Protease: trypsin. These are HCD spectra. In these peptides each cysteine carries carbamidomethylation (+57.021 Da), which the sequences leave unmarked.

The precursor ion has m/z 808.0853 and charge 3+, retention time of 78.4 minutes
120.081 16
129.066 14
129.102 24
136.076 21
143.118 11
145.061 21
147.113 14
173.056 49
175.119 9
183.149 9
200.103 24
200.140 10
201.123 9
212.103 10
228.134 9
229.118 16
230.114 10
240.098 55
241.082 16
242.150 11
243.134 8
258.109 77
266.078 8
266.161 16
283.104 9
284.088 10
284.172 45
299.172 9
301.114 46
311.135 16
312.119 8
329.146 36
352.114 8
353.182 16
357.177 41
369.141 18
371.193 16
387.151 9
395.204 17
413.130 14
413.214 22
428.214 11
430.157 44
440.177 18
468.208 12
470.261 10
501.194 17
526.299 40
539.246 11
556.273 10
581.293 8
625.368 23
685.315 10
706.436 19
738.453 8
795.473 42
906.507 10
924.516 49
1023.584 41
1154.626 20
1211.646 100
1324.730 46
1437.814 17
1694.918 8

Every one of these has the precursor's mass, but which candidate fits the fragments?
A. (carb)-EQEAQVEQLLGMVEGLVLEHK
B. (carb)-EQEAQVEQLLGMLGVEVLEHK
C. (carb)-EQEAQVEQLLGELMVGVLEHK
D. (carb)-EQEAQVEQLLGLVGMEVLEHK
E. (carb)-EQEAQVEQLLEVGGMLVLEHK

Option A: (carb)-EQEAQVEQLLGMVEGLVLEHK. The b and y ions that match come to 18 for A, 15 for B, 14 for C, 14 for D and 14 for E.

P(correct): 99%
Ion assignments:
| m/z | ion |
|---|---|
| 147.113 | y1 +K |
| 284.172 | y2 +H |
| 413.214 | y3 +E |
| 526.299 | y4 +L |
| 625.368 | y5 +V |
| 738.453 | y6 +L |
| 795.473 | y7 +G |
| 924.516 | y8 +E |
| 1023.584 | y9 +V |
| 1154.626 | y10 +M |
| 1211.646 | y11 +G |
| 1324.730 | y12 +L |
| 1437.814 | y13 +L |
| 1694.918 | y15 +EQ |
| 173.056 | b1 +(carb)-E |
| 301.114 | b2 +Q |
| 430.157 | b3 +E |
| 501.194 | b4 +A |
| 129.102 | y1-H2O |
| 266.161 | y2-H2O |
| 395.204 | y3-H2O |
| 906.507 | y8-H2O |
| 283.104 | b2-H2O |
| 284.088 | b2-NH3 |
| 413.130 | b3-NH3 |
| 145.061 | a1 |
| 200.103 | int(AQ) |
| 200.140 | int(QV-CO) |
| 201.123 | int(VE-CO) |
| 228.134 | int(QV) |
| 229.118 | int(VE) |
| 230.114 | int(QE-CO) |
| 240.098 | int(QE-H2O) |
| 242.150 | int(QL) |
| 243.134 | int(LE) |
| 258.109 | int(QE) |
| 299.172 | int(AQV) |
| 311.135 | int(QEA-H2O) |
| 329.146 | int(QEA) |
| 353.182 | int(EQL-H2O) |
| 357.177 | int(QVE) |
| 371.193 | int(EQL) |
| 428.214 | int(EAQV) |
| 470.261 | int(VEQL) |